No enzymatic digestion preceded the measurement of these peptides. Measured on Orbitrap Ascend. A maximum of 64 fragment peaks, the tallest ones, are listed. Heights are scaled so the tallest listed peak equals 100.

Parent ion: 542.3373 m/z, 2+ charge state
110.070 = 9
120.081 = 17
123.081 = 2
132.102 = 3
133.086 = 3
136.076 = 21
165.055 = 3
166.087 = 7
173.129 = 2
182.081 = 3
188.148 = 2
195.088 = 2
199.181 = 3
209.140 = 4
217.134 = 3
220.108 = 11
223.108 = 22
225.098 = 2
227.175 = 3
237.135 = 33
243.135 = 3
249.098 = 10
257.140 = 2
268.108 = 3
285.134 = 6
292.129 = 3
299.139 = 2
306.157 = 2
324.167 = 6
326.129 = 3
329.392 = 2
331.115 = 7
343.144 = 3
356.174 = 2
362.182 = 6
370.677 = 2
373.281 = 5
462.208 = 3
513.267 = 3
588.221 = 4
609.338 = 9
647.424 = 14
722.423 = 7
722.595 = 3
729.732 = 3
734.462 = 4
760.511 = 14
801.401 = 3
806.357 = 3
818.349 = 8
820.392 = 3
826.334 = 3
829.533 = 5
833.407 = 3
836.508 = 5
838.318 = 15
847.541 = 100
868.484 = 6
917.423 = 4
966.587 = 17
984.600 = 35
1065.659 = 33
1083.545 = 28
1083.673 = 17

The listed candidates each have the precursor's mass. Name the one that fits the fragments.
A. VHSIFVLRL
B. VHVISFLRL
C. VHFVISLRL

Chosen: A (VHSIFVLRL).

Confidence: high, 99%
Labelled peaks: 110.070 -> immonium H, 120.081 -> immonium F, 132.102 -> y1, 209.140 -> a2, 225.098 -> int HS, 237.135 -> b2, 306.157 -> b3-H2O, 324.167 -> b3, 647.424 -> y5, 760.511 -> y6, 829.533 -> y7-H2O, 847.541 -> y7, 966.587 -> y8-H2O, 984.600 -> y8, 1083.673 -> precursor